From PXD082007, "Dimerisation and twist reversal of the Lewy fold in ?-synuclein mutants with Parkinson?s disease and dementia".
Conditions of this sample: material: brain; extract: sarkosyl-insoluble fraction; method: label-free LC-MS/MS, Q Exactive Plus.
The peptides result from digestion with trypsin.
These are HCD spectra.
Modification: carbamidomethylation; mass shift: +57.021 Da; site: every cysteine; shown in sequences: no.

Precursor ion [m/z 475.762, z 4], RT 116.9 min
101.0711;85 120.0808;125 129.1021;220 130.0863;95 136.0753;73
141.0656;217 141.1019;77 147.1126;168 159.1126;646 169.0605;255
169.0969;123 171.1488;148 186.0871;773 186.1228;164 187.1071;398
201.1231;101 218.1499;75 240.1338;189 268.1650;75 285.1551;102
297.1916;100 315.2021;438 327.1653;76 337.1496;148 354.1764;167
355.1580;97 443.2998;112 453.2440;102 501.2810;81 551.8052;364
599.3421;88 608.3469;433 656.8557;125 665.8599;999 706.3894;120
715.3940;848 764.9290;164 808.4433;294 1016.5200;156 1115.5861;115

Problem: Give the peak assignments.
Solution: 147.1126: y1 +K, 218.1499: y2 +A, 315.2021: y3 +P, 443.2998: y4 +K, 501.2810: y8²⁺, 551.8052: y9²⁺ +T, 608.3469: y10²⁺ +L, 665.8599: y11²⁺ +D, 715.3940: y12²⁺ +V, 764.9290: y13²⁺ +V, 808.4433: y14²⁺ +S, 186.0871: b2 +AN, 285.1551: b3 +V, 129.1021: y1-H2O, 130.0863: y1-NH3, 201.1231: y2-NH3, 297.1916: y3-H2O, 599.3421: y10-H2O²⁺, 656.8557: y11-H2O²⁺, 706.3894: y12-H2O²⁺, 169.0605: b2-NH3, 354.1764: b4-H2O, 355.1580: b4-NH3, 453.2440: b5-H2O, 141.1019: int PA-CO, 159.1126: int VS-CO, 169.0969: int PA, 187.1071: int VS

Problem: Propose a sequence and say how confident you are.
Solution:
- ANVSVVDLTCRLEKPAK (prob. 99%)

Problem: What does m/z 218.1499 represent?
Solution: m/z 218.1499 is due to y2, that is, the last 2 residues (AK), charge 1+.

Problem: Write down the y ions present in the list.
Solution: y1, y2, y3, y4, y8, y9, y10, y11, y12, y13 and y14.

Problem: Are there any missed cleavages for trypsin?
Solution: Yes, 1: after R11.

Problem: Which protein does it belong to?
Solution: Glyceraldehyde-3-phosphate dehydrogenase (GAPDH, P04406), residues 238 to 254.